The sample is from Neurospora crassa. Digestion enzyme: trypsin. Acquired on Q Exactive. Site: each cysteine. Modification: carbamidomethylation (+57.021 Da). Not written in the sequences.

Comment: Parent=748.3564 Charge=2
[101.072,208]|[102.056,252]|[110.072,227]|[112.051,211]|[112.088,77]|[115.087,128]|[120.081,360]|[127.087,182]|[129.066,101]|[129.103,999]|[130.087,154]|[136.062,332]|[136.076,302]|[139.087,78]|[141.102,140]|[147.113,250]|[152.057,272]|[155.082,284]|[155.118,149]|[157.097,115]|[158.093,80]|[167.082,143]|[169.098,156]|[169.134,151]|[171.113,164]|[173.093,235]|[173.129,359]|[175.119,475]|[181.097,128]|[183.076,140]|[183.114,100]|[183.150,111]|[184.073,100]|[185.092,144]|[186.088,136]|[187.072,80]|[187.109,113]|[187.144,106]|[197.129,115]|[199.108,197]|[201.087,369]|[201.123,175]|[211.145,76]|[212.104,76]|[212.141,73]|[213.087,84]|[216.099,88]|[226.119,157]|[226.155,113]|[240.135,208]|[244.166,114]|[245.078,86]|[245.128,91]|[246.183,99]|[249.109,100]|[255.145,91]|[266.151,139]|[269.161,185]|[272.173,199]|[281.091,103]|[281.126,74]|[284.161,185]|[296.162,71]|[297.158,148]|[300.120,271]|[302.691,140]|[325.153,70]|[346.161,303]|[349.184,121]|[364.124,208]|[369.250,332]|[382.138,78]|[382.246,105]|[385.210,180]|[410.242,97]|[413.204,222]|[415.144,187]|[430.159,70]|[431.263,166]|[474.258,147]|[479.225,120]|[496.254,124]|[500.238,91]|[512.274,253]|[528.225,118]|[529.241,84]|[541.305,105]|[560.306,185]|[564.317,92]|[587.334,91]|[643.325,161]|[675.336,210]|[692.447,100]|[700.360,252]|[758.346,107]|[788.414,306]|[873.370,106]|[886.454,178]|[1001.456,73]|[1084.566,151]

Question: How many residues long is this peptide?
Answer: Number of residues: 14.

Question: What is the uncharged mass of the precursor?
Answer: 1494.698 Da, which is the difference m/z − 1.00728 multiplied by 2.

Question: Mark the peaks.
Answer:
147.113	y1
246.183	y2
431.263	y4
560.306	y5
675.336	y6
788.414	y7
201.087	b2
129.103	y1-H2O
130.087	y1-NH3
1084.566	y11-H3PO4
183.076	b2-H2O
296.162	b3-H2O
102.056	a1
173.093	a2
101.072	Q immonium

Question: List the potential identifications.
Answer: EALGS[Phospho]GIIDEGQVK, 99%